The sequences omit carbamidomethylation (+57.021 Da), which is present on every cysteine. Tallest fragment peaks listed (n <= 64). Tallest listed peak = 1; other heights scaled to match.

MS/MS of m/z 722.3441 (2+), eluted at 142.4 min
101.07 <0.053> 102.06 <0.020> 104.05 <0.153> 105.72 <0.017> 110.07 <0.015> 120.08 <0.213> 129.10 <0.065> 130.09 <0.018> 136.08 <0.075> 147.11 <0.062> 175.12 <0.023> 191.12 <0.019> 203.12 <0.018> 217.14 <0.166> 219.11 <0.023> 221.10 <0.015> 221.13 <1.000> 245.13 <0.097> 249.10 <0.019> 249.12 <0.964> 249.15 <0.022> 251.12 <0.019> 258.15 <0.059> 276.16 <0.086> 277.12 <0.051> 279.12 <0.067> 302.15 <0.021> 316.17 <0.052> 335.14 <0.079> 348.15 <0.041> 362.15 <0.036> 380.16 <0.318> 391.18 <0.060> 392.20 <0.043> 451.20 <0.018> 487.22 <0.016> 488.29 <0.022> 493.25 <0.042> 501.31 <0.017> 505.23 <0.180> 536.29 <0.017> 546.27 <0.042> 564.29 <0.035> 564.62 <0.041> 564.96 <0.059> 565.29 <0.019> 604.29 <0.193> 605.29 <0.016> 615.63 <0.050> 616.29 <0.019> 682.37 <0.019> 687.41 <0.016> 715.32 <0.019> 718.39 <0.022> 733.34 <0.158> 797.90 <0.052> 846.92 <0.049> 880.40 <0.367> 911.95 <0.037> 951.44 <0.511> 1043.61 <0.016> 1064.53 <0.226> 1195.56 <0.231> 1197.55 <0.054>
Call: TFMLAFEVNDEK [secure]
Chemical formula: C65H98N14O21S | Calculated mass: 1442.6752 Da | Explained intensity: 85% | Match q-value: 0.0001
Marked peaks: 102.06: imm. E | 104.05: imm. M | 120.08: imm. F | 129.10: y1-H2O | 130.09: y1-NH3 | 147.11: y1 | 191.12: internal AF-CO | 217.14: internal ML-CO | 219.11: internal AF | 221.13: a2 | 245.13: internal ML | 249.12: b2 | 251.12: internal FM-CO | 258.15: y2-H2O | 276.16: y2 | 277.12: internal FE | 279.12: internal FM | 316.17: internal MLA | 348.15: internal AFE | 362.15: b3-H2O | 380.16: b3 | 391.18: y3 | 487.22: y4-H2O | 493.25: b4 | 505.23: y4 | 546.27: b5-H2O | 604.29: y5 | 715.32: y6-H2O | 733.34: y6 | 880.40: y7 | 951.44: y8 | 1064.53: y9 | 1195.56: y10

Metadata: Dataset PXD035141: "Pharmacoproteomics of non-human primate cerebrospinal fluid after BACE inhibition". The sample was taken from Macaca mulatta. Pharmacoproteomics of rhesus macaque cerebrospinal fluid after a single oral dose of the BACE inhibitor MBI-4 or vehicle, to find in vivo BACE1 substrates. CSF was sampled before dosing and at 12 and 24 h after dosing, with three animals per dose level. Conditions of this sample: material: cerebrospinal fluid. Protein cleavage by trypsin. Fragment spectra were generated by HCD and measured on Q Exactive.